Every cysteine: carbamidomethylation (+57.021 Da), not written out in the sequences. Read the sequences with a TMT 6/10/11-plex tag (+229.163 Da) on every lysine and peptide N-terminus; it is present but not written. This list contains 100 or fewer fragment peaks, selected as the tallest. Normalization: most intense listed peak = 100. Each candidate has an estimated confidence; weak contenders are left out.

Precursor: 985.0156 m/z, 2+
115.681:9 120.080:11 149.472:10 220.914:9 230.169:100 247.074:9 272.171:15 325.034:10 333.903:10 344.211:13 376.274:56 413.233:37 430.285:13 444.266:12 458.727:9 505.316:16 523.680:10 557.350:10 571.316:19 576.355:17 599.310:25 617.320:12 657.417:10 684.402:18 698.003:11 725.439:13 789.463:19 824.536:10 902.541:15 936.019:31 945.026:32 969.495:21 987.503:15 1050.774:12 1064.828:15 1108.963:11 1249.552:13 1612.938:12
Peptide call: GGS[Phospho]WIQEINVAEK, confident
Modifications: phosphorylation on S3
Formula: C79[13C]8H140N19[15N]2O28P
Monoisotopic mass: 1968.0123 Da
Backbone bonds with an ion: 6 of 12
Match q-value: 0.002
Source protein: DNA-dependent protein kinase catalytic subunit (PRKDC, P78527)
Residues: 4024-4036
Fragment matches: 376.27 -> y1; 505.32 -> y2; 576.36 -> y3; 789.46 -> y5; 902.54 -> y6; 344.21 -> b2; 571.32 -> y8-H2O^2+; 413.23 -> b3-H3PO4; 599.31 -> b4-H3PO4; 969.50 -> b7-H3PO4; 936.02 -> precursor-H3PO4^2+; 230.17 -> intact tag

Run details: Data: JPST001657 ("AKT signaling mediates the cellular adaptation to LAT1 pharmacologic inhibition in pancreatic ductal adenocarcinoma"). The analysed material came from Homo sapiens. Cleavage enzyme: trypsin. The experiment used Q Exactive as its mass spectrometer.